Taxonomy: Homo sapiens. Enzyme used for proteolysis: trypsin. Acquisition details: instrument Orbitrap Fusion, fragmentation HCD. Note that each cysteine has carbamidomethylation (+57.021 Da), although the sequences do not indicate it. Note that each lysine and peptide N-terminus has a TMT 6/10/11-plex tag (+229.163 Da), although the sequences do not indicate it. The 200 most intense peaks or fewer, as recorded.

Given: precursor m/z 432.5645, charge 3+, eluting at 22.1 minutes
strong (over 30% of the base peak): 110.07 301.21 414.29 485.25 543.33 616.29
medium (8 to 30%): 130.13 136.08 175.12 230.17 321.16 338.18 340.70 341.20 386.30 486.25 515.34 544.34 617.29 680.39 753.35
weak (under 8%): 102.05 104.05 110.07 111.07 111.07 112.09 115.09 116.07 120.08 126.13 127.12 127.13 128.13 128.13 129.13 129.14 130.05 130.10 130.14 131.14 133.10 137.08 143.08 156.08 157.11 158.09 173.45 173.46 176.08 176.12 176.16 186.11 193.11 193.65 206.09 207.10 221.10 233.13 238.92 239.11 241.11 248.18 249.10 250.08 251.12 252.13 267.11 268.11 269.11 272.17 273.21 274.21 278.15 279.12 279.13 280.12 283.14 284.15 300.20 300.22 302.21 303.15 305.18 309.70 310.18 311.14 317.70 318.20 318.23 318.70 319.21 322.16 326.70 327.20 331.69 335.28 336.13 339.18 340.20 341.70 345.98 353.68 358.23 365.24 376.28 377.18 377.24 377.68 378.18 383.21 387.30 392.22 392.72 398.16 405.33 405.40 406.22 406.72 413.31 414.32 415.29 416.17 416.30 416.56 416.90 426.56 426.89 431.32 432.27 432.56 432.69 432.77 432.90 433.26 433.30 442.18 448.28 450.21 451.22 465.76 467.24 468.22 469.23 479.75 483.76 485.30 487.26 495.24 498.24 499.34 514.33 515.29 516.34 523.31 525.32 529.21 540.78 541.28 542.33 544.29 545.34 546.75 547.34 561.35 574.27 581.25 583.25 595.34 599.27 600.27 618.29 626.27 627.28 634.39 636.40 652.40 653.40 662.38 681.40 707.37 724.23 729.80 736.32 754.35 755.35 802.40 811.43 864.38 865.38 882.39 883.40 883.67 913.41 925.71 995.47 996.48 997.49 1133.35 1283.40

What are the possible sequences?
1) AIEHMFYR [confident, 99%]

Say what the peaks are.
- imm. E, 102.05
- imm. M, 104.05
- imm. H, 110.07
- imm. H M+1, 111.07
- imm. R-17, 112.09
- imm. F, 120.08
- tag reporter, 126.13
- tag reporter, 127.12
- tag reporter, 127.13
- tag reporter, 128.13
- tag reporter, 128.13
- tag reporter, 129.13
- tag reporter, 129.14
- tag reporter, 130.13
- tag reporter, 130.14
- tag reporter, 131.14
- imm. Y, 136.08
- imm. Y M+1, 137.08
- y1-18, 157.11
- y1-17, 158.09
- y1, 175.12
- y1 M+1, 176.12
- whole tag, 230.17
- EH-28 internal, 239.11
- HM-28 internal, 241.11
- EH-18 internal, 249.10
- MF-28 internal, 251.12
- MF-28 internal M+1, 252.13
- EH internal, 267.11
- EH internal M+1, 268.11
- HM internal, 269.11
- a1, 273.21
- a1 M+1, 274.21
- MF internal, 279.12
- MF internal M+1, 280.12
- FY-28 internal, 283.14
- FY-28 internal M+1, 284.15
- b1, 301.21
- b1 M+1, 302.21
- FY internal, 311.14
- y2-17, 321.16
- y2-17 M+1, 322.16
- b4-18(2+), 331.69
- y2, 338.18
- y2 M+1, 339.18
- b4(2+), 340.70
- b4(2+) M+1, 341.20
- b4(2+) M+2, 341.70
- y5(2+), 377.18
- y5(2+) M+1, 377.68
- y5(2+) M+2, 378.18
- a2, 386.30
- a2 M+1, 387.30
- b5(2+), 406.22
- b5(2+) M+1, 406.72
- b2, 414.29
- b2 M+1, 415.29
- HMF internal, 416.17
- b2 M+2, 416.30
- prec-18(3+), 426.56
- prec-18(3+) M+1, 426.89
- prec(3+), 432.56
- prec(3+) M+1, 432.90
- MFY internal, 442.18
- y3-18, 467.24
- y3-17, 468.22
- y3-17 M+1, 469.23
- b6(2+), 479.75
- y3, 485.25
- y3 M+1, 486.25
- y3 M+2, 487.26
- y7(2+), 498.24
- a3, 515.34
- a3 M+1, 516.34
- b3-18, 525.32
- b3, 543.33
- b3 M+1, 544.34
- b3 M+2, 545.34
- y4-17, 599.27
- y4-17 M+1, 600.27
- y4, 616.29
- y4 M+1, 617.29
- y4 M+2, 618.29
- a4, 652.40
- a4 M+1, 653.40
- b4-18, 662.38
- b4, 680.39
- b4 M+1, 681.40
- y5-17, 736.32
- y5, 753.35
- y5 M+1, 754.35
- y5 M+2, 755.35
- b5, 811.43
- y6-18, 864.38
- y6-18 M+1, 865.38
- y6, 882.39
- y6 M+1, 883.40
- y7, 995.47
- y7 M+1, 996.48
- y7 M+2, 997.49

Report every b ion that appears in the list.
b1, b2, b3, b4, b5 and b6.

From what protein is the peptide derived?
WASH complex subunit 4 (WASHC4, Q2M389), residues 485 to 492.

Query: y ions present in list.
y1, y2, y3, y4, y5, y6 and y7.